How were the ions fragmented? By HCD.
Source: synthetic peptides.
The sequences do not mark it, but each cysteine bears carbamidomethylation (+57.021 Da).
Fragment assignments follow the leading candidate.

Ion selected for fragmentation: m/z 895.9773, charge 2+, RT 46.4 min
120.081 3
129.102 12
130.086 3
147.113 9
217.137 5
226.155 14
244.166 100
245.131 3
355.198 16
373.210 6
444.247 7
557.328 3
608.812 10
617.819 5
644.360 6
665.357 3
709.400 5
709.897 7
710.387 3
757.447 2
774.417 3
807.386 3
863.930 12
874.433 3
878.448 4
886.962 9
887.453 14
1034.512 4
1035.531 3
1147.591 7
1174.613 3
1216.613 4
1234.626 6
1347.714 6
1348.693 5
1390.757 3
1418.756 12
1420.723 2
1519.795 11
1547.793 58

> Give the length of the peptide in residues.
Length: 15 residues.

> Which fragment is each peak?
147.113 (y1 +K), 244.166 (y2 +P), 373.210 (y3 +E), 444.247 (y4 +A), 557.328 (y5 +L), 644.360 (y6 +S), 757.447 (y7 +L), 709.400 (y12²⁺), 245.131 (b2 +ML), 807.386 (b6), 1034.512 (b8 +NL), 1147.591 (b9 +L), 1234.626 (b10 +S), 617.819 (b10²⁺), 1347.714 (b11 +L), 1418.756 (b12 +A), 1547.793 (b13 +E), 129.102 (y1-H2O), 130.086 (y1-NH3), 226.155 (y2-H2O), 355.198 (y3-H2O), 1216.613 (b10-H2O), 608.812 (b10-H2O²⁺), 665.357 (b11-H2O²⁺), 217.137 (a2), 1390.757 (a12), 1519.795 (a13), 709.897 (y12²⁺+i)

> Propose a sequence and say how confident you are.
1) MLENYRNLLSLAEPK | 0.99

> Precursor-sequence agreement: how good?
The calculated m/z comes out at 895.9771, for an error of +0.2 ppm.

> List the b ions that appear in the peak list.
b2, b6, b8, b9, b10, b11, b12 and b13.

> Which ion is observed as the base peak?
The signal at m/z 244.166 is annotated y2: the last 2 residues (PK), charge 1+.

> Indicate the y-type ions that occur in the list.
y1, y2, y3, y4, y5, y6, y7 and y12.